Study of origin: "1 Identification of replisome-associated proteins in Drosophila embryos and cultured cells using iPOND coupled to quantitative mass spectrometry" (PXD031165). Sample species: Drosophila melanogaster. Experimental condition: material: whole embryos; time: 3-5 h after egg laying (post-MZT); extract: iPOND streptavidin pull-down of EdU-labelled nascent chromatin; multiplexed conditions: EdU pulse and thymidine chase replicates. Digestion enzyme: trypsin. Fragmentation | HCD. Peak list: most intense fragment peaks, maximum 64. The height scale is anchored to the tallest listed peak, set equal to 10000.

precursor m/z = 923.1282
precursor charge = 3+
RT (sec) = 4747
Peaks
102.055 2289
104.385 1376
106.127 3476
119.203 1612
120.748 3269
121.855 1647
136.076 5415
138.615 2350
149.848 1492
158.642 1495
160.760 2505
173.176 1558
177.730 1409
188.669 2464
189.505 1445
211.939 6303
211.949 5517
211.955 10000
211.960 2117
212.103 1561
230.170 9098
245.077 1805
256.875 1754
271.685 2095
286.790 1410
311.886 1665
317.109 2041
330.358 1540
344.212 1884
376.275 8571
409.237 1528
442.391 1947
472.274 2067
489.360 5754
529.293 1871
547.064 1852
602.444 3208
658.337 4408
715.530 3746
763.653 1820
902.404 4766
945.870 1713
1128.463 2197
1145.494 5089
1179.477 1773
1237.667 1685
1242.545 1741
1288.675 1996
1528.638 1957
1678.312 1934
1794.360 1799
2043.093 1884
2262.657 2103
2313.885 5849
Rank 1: (tmt)-NQGEEDNEYGESNDEILIIK(tmt), probability 0.99
Modified residues: a TMT 6/10/11-plex tag on the N-terminus and a TMT 6/10/11-plex tag on K20; Elemental formula: C112[13C]8H189N27[15N]2O45; Calculated mass: 2766.3601 Da; Explained intensity: 40%; Backbone bonds with an ion: 10 of 19; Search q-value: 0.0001; Protein's organism: Drosophila melanogaster
Peaks accounted for:
intact tag 230.170
y1 376.275
y2 489.360
imm(Y) 136.076
b8 1145.494
b6 902.404
b4 658.337
y4 715.530
y3 602.444
imm(E) 102.055
b8-NH3 1128.463
b2 472.274
SND internal 317.109
b1 344.212
b3 529.293